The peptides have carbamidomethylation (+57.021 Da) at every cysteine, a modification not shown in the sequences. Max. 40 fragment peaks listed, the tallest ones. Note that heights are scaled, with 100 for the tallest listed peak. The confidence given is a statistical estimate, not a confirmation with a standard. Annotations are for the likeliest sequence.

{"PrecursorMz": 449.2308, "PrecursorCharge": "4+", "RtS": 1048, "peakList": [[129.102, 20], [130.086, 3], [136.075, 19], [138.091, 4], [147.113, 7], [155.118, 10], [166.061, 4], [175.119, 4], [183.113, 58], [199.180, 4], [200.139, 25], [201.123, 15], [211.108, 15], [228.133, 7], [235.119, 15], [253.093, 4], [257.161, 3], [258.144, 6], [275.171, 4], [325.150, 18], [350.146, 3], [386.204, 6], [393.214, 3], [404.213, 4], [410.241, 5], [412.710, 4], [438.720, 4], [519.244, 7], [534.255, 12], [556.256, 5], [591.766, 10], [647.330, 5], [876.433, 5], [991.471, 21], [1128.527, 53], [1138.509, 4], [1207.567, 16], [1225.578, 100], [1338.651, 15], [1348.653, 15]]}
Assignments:
  147.113 y1
  275.171 y2
  138.091 y2 2+
  404.213 y3
  519.244 y4
  647.330 y5
  876.433 y7
  438.720 y7 2+
  991.471 y8
  1128.527 y9
  1225.578 y10
  1338.651 y11
  129.102 y1-H2O
  130.086 y1-NH3
  257.161 y2-H2O
  258.144 y2-NH3
  386.204 y3-H2O
  556.256 y9-NH3 2+
  1207.567 y10-H2O
  211.108 b2-H2O
  325.150 b3-H2O
  393.214 b7-H2O 2+
  201.123 a2
  200.139 int(NI-CO)
  228.133 int(NI)
  235.119 int(PH)
  253.093 int(HD)
  350.146 int(PHD)
Peptide candidates:
1. EVNILPHDTQKDEQK: secure
PTMs: none; Theoretical neutral mass: 1792.8955 Da; Error: -0.8 ppm; Explained intensity: 73%; Backbone bonds with an ion: 10 of 14; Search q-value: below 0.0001; Protein match: Conidiation-specific protein 6 (SMACR_05208, A0A8S8ZSI3); Organism: Sordaria macrospora; Observed mass: 1792.894 Da; Residues whose order the peaks leave open: E1-I4, T9-Q10

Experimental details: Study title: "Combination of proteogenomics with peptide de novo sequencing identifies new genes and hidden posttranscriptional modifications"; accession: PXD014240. The sample analysed here came from Sordaria macrospora. Sample details: strain: R19027 (wild type); genotype: wild type; genome: PRJNA391581; material: mycelium; time: 7 days; medium: BMM liquid medium; method: trypsin digestion, pH 8. Digestion was done with trypsin.